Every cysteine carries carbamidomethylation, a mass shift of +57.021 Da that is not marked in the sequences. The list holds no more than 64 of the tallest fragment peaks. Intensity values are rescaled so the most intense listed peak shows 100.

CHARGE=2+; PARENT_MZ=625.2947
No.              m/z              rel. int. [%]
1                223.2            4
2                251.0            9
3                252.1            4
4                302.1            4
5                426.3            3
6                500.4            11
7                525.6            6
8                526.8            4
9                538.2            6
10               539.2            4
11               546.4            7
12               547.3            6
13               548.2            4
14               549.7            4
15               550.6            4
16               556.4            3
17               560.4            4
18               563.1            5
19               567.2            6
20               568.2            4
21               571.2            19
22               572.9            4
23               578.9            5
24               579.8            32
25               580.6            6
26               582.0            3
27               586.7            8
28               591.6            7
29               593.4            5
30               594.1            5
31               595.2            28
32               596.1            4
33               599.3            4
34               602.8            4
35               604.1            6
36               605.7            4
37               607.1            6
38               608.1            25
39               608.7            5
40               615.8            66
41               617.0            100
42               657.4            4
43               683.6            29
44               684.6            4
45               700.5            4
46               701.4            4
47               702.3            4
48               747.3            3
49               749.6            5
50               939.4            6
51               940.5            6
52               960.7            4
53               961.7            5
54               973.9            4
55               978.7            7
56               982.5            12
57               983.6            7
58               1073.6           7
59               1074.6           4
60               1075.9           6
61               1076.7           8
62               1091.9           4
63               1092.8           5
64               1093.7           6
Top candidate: HLCRPCHNR [confident]
Modifications: only the fixed ones | Chemical formula: C49H80N22O13S2 | Monoisotopic mass: 1248.5717 Da | Error: +2.5 ppm | Backbone bonds with an ion: 5 of 8 | Measured neutral mass: 1248.575 Da | Order not fixed by the main ion series: H1-L2, C3-R4, P5-C6
Fragment assignments: 251.0 = b2; 426.3 = y3; 500.4 = y7++; 615.8 = prec-H2O++; 683.6 = y5; 684.6 = y5 iso1; 961.7 = b7; 982.5 = y7-NH3; 983.6 = y7-NH3 iso1; 1075.9 = b8

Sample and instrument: In terms of species, the sample is from Mus musculus. The sample: strain: 4T1; material: extracellular vesicles; treatment: vehicle (cremophor); time: 72 h; medium: EV-depleted medium with 5% FBS. Data were collected on LTQ Orbitrap Elite. The fragment scans are low resolution (about ±0.5 m/z).